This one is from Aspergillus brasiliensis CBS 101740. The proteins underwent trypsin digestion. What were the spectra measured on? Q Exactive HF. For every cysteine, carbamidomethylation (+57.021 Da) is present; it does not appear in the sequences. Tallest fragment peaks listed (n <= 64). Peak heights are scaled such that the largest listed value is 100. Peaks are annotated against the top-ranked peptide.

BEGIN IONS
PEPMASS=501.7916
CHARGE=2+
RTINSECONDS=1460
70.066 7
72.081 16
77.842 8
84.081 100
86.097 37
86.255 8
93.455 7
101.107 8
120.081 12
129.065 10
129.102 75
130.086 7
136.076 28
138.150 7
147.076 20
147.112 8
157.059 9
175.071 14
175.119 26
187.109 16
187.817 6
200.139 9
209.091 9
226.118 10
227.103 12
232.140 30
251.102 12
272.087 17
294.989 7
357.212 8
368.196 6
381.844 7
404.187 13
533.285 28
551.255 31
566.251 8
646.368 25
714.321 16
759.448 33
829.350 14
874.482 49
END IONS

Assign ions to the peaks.
m/z 175.119: y(1)
m/z 533.285: y(4)
m/z 646.368: y(5)
m/z 759.448: y(6)
m/z 874.482: y(7)
m/z 357.212: b(3)
m/z 226.118: b(2)-H2O
m/z 227.103: b(2)-NH3
m/z 101.107: a(1)
m/z 72.081: imm V
m/z 84.081: imm K-NH3
m/z 86.097: imm L/I

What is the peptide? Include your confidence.
1) KDLIMQVR (confidence 99%)

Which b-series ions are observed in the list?
b3.

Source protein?
Acetyl-coenzyme A synthetase (ASPBRDRAFT_43884, A0A1L9UH34), residues 596 to 603.